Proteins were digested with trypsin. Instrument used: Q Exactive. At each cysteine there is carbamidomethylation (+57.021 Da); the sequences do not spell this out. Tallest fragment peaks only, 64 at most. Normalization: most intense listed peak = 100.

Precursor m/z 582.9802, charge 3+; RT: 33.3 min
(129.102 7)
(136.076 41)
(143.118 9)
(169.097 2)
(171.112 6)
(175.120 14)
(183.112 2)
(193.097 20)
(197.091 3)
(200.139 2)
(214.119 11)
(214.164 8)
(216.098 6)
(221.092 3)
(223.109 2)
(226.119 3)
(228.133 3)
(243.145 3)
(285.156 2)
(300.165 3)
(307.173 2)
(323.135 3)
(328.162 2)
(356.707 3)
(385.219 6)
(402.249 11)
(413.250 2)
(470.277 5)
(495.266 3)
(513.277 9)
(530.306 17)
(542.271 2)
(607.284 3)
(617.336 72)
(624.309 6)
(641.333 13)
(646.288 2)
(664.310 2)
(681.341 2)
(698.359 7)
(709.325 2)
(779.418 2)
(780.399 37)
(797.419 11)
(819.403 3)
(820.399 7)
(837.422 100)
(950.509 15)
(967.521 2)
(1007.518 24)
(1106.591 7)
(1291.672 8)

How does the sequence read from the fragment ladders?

The precursor ion (m/z 582.9802, charge 3+) has a neutral mass of 1745.919 Da.

y-ion series, C-terminus onward, starting at 19.018 (water plus a proton):
y1 175.120: +156.102 = R
y3 402.249: +227.129 = possibly A + R, or L/I + N, or Q + V (order not shown)
y4 530.306: +128.057 = Q
y5 617.336: +87.030 = S
y6 780.399: +163.063 = Y
y7 837.422: +57.023 = G
y8 950.509: +113.087 = L/I
y9 1007.518: +57.009 = G
y10 1106.591: +99.073 = V
y12 1291.672: +185.081 = possibly A + N, or G + Q (order not shown)
Last y -> MH+ (whole peptide): 455.25 = residues left unassigned

For the b series, read from the N-terminus and start from a proton (1.007):
b2 214.119: +213.112 = possibly G + R, or N + V (order not shown)
b3 328.162: +114.043 = N
b5 513.277: +185.115 = possibly G + K (order not shown)
b6 641.333: +128.056 = Q
b 797.419: +156.086 = possibly R, or G + V (order not shown)
b 967.521: +170.102 = possibly A + V, or G + L/I (order not shown)

The complement of y 1291.672 lies 128.10 from b 328.162: K
The complement of y 1291.672 lies 57.02 from b 513.277: G

Sequence with mass gaps: {213.112}NKGQVGLGYSQ{227.129}R. Any L could be I.

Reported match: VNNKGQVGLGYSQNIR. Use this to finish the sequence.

VN accounts for the 213.112 gap (calc. 213.111).
NI accounts for the 227.129 gap (calc. 227.127).
The whole peptide comes to 1745.917 Da, against 1745.919 measured.

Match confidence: firm
Fragment annotation: Imm-Y = 136.08, int(GL-CO) = 143.12, int(GL) = 171.11, y1 = 175.12, int(GY-CO) = 193.10, b2-NH3 = 197.09, int(QV-CO) = 200.14, b2 = 214.12, int(SQ) = 216.10, int(GY) = 221.09, int(QV) = 228.13, int(NK) = 243.15, int(GQV) = 285.16, a3 = 300.17, b3 = 328.16, y3-NH3 = 385.22, y3 = 402.25, int(KGQV) = 413.25, b5-H2O = 495.27, b5 = 513.28, y4 = 530.31, y5 = 617.34, b6-NH3 = 624.31, b6 = 641.33, b8-H2O = 779.42, y6 = 780.40, b8 = 797.42, y7-H2O = 819.40, y7-NH3 = 820.40, y7 = 837.42, y8 = 950.51, b10 = 967.52, y9 = 1007.52, y10 = 1106.59, y12 = 1291.67